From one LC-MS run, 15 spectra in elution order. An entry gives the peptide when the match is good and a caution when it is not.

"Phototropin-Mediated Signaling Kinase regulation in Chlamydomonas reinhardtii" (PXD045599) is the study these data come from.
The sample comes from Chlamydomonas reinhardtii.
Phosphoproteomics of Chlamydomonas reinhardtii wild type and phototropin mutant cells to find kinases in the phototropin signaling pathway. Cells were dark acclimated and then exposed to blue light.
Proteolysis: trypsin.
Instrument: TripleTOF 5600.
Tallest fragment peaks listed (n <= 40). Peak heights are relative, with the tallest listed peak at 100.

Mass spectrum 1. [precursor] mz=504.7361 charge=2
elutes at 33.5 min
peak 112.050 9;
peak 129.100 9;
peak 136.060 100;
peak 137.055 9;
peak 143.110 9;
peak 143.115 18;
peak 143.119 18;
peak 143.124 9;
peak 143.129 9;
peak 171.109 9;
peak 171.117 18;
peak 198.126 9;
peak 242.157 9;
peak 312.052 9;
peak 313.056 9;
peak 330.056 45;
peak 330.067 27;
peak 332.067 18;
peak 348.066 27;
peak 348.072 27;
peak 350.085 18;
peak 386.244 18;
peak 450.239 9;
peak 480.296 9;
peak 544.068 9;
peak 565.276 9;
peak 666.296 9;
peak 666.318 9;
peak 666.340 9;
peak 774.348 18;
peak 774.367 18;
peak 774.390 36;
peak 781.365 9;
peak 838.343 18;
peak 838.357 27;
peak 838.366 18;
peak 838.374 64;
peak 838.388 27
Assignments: 450.239 (y4), 565.276 (y5), 666.318 (y6), 838.357 (y8), 774.367 (y8-CH4SO), 143.119 (a2)
Matches:
1. AVGDTDGM(+15.99)VK | fairly confident
Mods: oxidation on M8; Explained intensity: 12%; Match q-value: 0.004

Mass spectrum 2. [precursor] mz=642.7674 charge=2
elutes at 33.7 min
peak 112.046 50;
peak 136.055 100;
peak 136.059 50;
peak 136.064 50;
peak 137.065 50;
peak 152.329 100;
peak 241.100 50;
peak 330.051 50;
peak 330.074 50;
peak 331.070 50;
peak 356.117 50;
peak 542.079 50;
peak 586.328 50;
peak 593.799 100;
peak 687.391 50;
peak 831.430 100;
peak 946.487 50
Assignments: 586.328 (y6), 687.391 (y7), 831.430 (y9), 356.117 (b4-H3PO4)
Matches:
1. GS(+79.97)NDGSTSGVAPR | fairly confident
Mods: phosphorylation on S2; Explained intensity: 24%; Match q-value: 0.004

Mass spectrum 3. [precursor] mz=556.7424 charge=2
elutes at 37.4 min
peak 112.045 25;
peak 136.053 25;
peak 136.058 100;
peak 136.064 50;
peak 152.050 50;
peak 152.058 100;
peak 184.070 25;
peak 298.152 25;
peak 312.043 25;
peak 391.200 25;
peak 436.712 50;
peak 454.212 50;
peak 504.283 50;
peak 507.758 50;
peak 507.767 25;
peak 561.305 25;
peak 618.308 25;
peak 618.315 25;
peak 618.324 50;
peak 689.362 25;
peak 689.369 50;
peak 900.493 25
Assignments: 391.200 (y3), 504.283 (y4), 561.305 (y5), 618.324 (y6), 689.362 (y7), 436.712 (y10-H3PO4^2), 454.212 (b7-H3PO4), 507.758 (prec-H3PO4^2)
Matches:
1. AAS(+79.97)GGAGGLSER | confident
Mods: phosphorylation on S3; Explained intensity: 36%; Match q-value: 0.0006

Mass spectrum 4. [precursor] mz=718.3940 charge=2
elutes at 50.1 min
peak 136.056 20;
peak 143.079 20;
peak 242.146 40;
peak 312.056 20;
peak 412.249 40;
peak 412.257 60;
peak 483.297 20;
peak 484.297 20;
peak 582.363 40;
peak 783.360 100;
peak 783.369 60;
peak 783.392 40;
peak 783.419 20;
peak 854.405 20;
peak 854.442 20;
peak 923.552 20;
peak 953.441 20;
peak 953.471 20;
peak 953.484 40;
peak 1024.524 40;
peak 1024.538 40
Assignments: 783.369 (y9), 854.405 (y10), 953.484 (y11), 1024.524 (y12), 242.146 (b3), 412.257 (b5), 483.297 (b6), 582.363 (b7)
Matches:
1. AAVAVAVAPGGGGAPDR | fairly confident
Mods: none; Explained intensity: 44%; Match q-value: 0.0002

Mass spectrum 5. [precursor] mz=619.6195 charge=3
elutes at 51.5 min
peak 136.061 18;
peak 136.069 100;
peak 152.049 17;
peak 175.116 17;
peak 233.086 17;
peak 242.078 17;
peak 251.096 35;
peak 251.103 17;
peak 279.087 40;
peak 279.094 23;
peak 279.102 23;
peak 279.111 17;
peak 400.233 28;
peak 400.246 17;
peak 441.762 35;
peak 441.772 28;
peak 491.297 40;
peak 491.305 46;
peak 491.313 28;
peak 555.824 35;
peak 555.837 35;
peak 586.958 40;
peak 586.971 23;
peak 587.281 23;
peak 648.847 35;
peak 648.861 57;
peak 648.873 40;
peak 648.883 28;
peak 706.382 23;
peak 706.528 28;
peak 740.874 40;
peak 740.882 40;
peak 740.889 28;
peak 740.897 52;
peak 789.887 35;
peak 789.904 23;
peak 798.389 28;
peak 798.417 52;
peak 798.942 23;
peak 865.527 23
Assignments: 175.116 (y1), 400.233 (y4), 441.762 (y9^2), 491.305 (y10^2), 555.824 (y11^2), 648.861 (y13^2), 279.094 (b2), 740.882 (y15-H3PO4^2), 798.389 (y16-H3PO4^2), 251.103 (a2), 586.958 (prec-H3PO4^3)
Matches:
1. YDS(+79.97)DGEEVGVAVRPGAR | confident
Mods: phosphorylation on S3; Explained intensity: 29%

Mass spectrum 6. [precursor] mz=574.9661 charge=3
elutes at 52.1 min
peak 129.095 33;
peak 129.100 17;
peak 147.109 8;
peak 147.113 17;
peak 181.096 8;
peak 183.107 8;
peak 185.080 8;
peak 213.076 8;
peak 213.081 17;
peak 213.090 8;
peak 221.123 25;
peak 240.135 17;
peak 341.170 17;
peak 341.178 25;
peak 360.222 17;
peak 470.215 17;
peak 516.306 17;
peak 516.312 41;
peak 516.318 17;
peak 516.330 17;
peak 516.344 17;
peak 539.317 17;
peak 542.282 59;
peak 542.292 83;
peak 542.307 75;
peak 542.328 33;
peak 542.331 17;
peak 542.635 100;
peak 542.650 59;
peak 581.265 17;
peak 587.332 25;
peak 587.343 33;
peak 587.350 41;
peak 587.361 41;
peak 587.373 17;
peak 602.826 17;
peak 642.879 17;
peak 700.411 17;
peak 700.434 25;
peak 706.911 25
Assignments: 147.113 (y1), 360.222 (y3), 516.312 (y5), 587.350 (y6), 700.434 (y7), 706.911 (y13^2), 129.100 (y1-H2O), 213.090 (b2-H3PO4), 341.178 (b3-H3PO4), 539.317 (int PTLAGV)
Matches:
1. (+42.01)-ST(+79.97)KEEKPTLAGVNVK | tentative
2. (+42.01)-S(+79.97)TKEEKPTLAGVNVK | doubtful
3. (+42.01)-STKEEKPT(+79.97)LAGVNVK | doubtful
These differ only in where the modification sits.

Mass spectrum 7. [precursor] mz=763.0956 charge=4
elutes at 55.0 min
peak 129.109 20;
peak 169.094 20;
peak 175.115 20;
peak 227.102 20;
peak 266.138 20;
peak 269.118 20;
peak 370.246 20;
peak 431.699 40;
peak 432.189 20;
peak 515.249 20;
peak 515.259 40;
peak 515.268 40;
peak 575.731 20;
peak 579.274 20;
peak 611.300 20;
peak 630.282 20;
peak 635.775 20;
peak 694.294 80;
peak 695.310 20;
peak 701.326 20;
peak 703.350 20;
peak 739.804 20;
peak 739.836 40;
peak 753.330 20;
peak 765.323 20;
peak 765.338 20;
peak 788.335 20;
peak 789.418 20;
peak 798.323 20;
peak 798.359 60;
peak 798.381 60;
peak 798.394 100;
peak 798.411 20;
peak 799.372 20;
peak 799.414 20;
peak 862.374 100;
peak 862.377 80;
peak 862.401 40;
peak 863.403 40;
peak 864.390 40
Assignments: 694.294 (y5), 765.323 (y6), 862.374 (y7), 431.699 (y7^2), 575.731 (b9^2), 739.804 (b12^2), 788.335 (b13^2), 515.259 (y4-CH4SO), 701.326 (y6-CH4SO), 798.381 (y7-CH4SO)
Matches:
1. RRGES(+79.97)EEPEAEQPVLEGDVPADEM(+15.99)QR | tentative

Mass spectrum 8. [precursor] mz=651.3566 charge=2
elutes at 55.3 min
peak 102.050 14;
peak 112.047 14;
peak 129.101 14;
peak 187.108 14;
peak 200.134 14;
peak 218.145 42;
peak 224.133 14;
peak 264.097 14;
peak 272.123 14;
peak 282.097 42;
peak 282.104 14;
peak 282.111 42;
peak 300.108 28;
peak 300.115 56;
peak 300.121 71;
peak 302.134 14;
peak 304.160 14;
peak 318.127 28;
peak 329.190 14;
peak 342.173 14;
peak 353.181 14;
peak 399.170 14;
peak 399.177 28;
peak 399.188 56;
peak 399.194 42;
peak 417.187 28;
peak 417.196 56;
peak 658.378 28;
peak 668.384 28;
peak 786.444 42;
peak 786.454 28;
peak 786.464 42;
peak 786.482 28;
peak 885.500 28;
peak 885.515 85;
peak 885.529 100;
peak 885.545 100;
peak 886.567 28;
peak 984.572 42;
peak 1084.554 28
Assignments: 218.145 (y2), 786.444 (y7), 885.515 (y8), 984.572 (y9), 318.127 (b3), 417.196 (b4), 1084.554 (b10), 129.101 (y1-H2O), 300.121 (b3-H2O), 399.188 (b4-H2O)
Matches:
1. (+42.01)-SSTVVSLRPDAK | fairly confident
Mods: acetylation on the N-terminus; Explained intensity: 35%; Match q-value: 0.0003

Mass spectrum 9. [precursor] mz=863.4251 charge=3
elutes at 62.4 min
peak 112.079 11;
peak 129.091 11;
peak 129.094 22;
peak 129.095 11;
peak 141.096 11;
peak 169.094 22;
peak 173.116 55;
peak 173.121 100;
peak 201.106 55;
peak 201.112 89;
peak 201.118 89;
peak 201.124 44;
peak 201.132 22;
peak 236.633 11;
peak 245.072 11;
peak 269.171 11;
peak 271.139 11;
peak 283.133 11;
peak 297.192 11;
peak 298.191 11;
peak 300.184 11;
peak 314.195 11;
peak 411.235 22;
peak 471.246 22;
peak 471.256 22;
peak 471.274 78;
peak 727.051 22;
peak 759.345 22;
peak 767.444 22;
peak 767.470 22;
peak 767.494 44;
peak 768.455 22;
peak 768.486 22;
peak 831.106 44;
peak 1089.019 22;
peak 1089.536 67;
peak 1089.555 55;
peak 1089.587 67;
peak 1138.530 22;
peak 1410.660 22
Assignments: 471.274 (y5), 300.184 (y6^2), 767.444 (y8), 201.124 (b2), 759.345 (y14-H2O^2), 1089.019 (y20-H3PO4^2)
Matches:
1. TVLPANWRDS(+79.97)LDEDEPAKPAAGR | tentative

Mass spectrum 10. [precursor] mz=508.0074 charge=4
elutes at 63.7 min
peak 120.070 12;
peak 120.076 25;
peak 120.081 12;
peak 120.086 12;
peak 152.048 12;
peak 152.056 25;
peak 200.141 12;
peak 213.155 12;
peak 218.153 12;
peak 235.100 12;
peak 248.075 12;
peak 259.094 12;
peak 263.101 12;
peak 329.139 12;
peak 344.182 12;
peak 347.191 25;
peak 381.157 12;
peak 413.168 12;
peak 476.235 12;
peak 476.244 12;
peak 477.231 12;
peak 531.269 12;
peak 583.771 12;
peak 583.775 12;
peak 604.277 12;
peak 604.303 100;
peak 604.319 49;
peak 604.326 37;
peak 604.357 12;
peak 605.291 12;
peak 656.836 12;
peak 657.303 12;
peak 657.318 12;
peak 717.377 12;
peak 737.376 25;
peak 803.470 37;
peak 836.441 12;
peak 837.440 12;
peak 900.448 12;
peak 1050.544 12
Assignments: 218.153 (y2), 347.191 (y3), 476.235 (y4), 604.303 (y6), 717.377 (y7), 381.157 (b3), 737.376 (b6), 836.441 (b7), 1050.544 (b9), 200.141 (y2-H2O), 120.081 (Imm-F), 837.440 (b7 M+1)
Matches:
1. NEHKEVVVDDFLGAEEAK | fairly confident
Mods: none; Explained intensity: 36%; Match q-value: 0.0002

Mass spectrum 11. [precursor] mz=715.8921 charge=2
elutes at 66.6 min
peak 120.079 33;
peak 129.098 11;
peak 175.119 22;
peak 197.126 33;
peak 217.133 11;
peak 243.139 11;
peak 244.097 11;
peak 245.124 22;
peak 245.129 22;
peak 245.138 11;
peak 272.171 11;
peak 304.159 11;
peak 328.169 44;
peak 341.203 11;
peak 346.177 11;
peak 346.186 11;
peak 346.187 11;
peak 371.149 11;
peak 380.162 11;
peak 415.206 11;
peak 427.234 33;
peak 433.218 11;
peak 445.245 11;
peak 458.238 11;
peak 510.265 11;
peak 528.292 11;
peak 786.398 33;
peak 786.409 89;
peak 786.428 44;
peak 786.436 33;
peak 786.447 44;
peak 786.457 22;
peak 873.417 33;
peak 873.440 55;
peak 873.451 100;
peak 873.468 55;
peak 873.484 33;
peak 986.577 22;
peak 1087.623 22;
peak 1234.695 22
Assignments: 175.119 (y1), 786.409 (y7), 873.440 (y8), 197.126 (b2), 445.245 (b4), 427.234 (b4-H2O), 346.177 (int PFT), 120.079 (Imm-F)
Matches:
1. VPFTISPGSEQIR | fairly confident
Mods: none; Explained intensity: 28%; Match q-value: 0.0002

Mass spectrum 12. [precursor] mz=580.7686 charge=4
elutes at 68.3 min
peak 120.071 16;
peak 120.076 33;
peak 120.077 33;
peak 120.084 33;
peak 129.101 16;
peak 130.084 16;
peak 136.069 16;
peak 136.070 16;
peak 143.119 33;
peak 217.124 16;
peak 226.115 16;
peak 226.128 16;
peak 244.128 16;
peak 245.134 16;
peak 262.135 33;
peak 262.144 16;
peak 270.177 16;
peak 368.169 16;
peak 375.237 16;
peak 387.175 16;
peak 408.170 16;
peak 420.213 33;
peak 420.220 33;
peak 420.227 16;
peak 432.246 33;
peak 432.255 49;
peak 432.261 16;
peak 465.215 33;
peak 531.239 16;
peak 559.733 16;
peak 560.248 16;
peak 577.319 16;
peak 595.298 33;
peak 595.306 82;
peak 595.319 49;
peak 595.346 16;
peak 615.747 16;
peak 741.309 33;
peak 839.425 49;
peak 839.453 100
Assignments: 262.144 (y2), 432.246 (y4), 595.306 (y5), 839.425 (y7), 420.220 (y7^2), 244.128 (b2), 387.175 (b6^2), 559.733 (b9^2), 741.309 (b12^2), 129.101 (y1-H2O), 130.084 (y1-NH3), 226.115 (b2-H2O), 615.747 (b10-NH3^2), 465.215 (int PFYG), 120.084 (Imm-F)
Matches:
1. KDEDREDETEFSPFYGIDK | fairly confident
Mods: none; Explained intensity: 39%; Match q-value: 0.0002

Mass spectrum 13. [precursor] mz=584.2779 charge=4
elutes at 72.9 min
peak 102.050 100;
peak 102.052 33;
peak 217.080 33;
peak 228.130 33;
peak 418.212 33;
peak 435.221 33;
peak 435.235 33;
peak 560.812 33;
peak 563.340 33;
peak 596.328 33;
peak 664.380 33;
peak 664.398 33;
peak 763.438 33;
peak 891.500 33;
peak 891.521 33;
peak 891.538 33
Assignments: 435.235 (y3), 563.340 (y4), 664.380 (y5), 763.438 (y6), 891.500 (y8), 560.812 (y11^2), 596.328 (y12^2), 418.212 (y3-NH3)
Matches:
1. LLMNS(+79.97)MEDEAASAGAVTKPYR | fairly confident
Mods: phosphorylation on S5; Explained intensity: 44%; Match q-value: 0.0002

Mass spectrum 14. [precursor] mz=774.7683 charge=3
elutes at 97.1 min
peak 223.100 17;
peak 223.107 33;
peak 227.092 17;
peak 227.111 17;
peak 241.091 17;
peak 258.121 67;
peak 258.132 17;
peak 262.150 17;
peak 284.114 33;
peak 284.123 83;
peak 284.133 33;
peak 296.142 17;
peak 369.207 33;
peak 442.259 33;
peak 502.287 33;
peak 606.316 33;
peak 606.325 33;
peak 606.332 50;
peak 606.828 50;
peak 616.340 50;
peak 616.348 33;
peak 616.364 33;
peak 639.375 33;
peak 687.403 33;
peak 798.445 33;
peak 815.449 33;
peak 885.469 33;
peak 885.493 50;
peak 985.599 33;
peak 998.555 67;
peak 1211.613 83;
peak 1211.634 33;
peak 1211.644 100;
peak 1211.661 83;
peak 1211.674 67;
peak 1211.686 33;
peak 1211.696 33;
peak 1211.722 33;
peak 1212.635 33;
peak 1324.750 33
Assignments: 616.340 (y6), 815.449 (y8), 1211.634 (y12), 606.325 (y12^2), 258.121 (b2), 885.469 (b9), 998.555 (b10)
Matches:
1. WAMLAAAGILIPEGLQANGANIK | fairly confident
Mods: none; Explained intensity: 20%; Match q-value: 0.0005

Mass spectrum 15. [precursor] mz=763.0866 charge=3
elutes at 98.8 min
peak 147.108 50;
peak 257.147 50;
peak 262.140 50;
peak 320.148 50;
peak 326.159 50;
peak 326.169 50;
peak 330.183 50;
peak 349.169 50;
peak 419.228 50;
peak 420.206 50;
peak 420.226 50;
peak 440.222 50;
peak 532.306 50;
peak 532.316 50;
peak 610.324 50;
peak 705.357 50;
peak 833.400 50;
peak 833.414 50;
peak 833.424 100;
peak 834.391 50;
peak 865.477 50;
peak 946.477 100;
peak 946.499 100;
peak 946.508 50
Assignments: 262.140 (y2), 349.169 (y3), 420.206 (y4), 833.400 (y9), 946.477 (y10), 419.228 (b4), 532.316 (b5), 330.183 (b3-H2O), 326.169 (int PVE)
Matches:
1. VTFALSPVELGNILAGDAVASDK | fairly confident
Mods: none; Explained intensity: 37%; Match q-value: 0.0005